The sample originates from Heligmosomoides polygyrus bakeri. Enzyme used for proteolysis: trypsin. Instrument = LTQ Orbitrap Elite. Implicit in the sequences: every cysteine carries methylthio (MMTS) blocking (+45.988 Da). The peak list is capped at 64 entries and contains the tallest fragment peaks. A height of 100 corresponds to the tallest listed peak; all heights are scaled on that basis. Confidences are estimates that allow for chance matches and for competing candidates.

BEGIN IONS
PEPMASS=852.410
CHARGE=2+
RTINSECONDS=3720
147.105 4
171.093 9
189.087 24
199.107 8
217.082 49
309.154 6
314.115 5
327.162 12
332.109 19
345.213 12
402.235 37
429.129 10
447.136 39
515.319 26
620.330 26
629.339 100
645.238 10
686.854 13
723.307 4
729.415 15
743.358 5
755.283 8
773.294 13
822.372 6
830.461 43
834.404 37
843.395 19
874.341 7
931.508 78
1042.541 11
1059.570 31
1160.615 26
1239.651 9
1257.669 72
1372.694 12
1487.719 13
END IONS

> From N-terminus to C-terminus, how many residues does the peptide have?
16 residues.

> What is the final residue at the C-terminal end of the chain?
K, lysine.

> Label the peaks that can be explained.
345.213 -> y3; 402.235 -> y4; 515.319 -> y5; 729.415 -> y7; 830.461 -> y8; 931.508 -> y9; 1059.570 -> y10; 1160.615 -> y11; 1257.669 -> y12; 629.339 -> y12++; 1372.694 -> y13; 686.854 -> y13++; 1487.719 -> y14; 217.082 -> b2; 332.109 -> b3; 447.136 -> b4; 645.238 -> b6; 773.294 -> b7; 874.341 -> b8; 1042.541 -> y10-NH3; 1239.651 -> y12-H2O; 620.330 -> y12-H2O++; 429.129 -> b4-H2O; 755.283 -> b7-H2O; 189.087 -> a2; 843.395 -> prec-H2O++; 199.107 -> PT internal

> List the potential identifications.
SEDDPTQTTVDLGPTK
How sure: fairly high
Alternative assignments: none close

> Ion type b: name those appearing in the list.
b2, b3, b4, b6, b7 and b8.

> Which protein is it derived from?
MARVEL domain-containing protein (HPBE_LOCUS15435, A0A183G2C8), residues 4 to 19.

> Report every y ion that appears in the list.
y3, y4, y5, y7, y8, y9, y10, y11, y12, y13 and y14.